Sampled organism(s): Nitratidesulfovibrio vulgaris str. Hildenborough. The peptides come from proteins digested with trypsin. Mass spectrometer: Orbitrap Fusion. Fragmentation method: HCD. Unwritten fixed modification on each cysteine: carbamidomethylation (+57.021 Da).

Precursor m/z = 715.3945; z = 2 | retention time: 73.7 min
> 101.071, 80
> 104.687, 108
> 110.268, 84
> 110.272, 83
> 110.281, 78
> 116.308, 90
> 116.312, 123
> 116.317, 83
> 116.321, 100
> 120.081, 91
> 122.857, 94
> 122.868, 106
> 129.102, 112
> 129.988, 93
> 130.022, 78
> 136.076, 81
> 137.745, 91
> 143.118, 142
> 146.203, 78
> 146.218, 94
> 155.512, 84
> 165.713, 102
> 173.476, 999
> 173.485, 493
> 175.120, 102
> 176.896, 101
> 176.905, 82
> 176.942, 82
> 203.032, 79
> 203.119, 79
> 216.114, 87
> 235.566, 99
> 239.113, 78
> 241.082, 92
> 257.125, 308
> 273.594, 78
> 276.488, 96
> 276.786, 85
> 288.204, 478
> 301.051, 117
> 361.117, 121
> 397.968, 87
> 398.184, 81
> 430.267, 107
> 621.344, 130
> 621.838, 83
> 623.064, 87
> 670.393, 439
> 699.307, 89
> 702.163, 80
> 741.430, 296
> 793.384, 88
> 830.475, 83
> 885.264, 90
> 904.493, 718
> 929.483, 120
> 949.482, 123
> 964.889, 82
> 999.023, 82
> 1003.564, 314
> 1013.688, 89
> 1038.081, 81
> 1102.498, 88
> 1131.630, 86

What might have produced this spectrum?
GIQQVYAGPLDLR [0.99]

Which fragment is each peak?
101.071 imm. Q, 136.076 imm. Y, 143.118 a2, 175.120 y1, 288.204 y2, 621.344 y11-H2O++, 621.838 y11-NH3++, 670.393 y6, 741.430 y7, 904.493 y8, 1003.564 y9, 1131.630 y10

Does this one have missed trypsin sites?
Zero.

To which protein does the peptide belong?
histidine kinase (DVU_0139, Q72FS4), residues 119 to 131.

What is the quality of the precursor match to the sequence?
m/z (calc) = 715.3935; error = +1.4 ppm.

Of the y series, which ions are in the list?
y1, y2, y6, y7, y8, y9 and y10.